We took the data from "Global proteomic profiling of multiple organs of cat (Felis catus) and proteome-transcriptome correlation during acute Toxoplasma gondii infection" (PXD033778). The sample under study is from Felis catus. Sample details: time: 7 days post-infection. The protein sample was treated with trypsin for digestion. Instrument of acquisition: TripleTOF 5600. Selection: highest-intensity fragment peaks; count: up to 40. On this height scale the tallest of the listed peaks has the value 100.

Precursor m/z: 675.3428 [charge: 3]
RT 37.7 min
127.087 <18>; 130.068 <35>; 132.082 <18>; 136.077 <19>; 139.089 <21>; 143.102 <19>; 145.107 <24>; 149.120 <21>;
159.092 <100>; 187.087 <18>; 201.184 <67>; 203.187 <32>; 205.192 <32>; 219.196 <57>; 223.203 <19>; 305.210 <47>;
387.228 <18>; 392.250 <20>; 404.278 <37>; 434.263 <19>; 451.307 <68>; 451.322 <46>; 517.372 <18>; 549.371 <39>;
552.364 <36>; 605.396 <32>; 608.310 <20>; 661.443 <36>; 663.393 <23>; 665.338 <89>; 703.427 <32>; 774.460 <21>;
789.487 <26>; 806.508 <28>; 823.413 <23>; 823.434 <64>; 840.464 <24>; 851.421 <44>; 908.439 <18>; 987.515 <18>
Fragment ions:
  159.09 imm(W)
  305.21 cleaved tag
  392.25 b1
  451.32 y1
  552.36 y2
  608.31 b3
  663.39 y3-NH3
  665.34 b4
  823.43 y4-NH3
  840.46 y4
  851.42 b5
  987.52 y5
ID: [+304.2054]-SESGWWFC[+57.0215]QTK[+304.2054] 0.99
Calculated monoisotopic mass: 2023.0083 Da; Share of listed intensity explained: 39%; Cleavages seen: 8 of 10; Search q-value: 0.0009; Protein: Neutrophil cytosolic factor 1 (NCF1, A0ABI7YJC1); Observed mass: 2023.007 Da